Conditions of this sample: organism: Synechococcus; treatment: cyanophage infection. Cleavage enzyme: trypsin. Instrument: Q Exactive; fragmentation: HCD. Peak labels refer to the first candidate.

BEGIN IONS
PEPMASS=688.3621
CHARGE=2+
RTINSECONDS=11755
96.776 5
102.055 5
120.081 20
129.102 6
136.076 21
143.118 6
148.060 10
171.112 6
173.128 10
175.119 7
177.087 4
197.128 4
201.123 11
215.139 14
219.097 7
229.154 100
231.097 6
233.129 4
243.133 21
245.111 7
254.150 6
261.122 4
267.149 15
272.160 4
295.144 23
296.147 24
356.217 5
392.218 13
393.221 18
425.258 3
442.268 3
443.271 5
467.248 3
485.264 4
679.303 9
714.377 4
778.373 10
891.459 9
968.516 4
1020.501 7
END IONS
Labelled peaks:
mz,ion
102.055,a1
175.119,y1
215.139,a2
243.133,b2
356.217,b3
467.248,b4-H2O
485.264,b4
679.303,y5
714.377,y6-CH4SO
778.373,y6
891.459,y7
1020.501,y8
Top candidate: EIIELVEM[Oxidation]EVR
Reliability: 99%
PTMs: oxidation on M8; Calculated monoisotopic mass: 1374.7065 Da; Mass error: +2.3 ppm; Backbone bonds with an ion: 6 of 10; Neutral mass: 1374.710 Da; Termini: one end was not made by the enzyme; Order taken from the database: E1-I2, E7-V10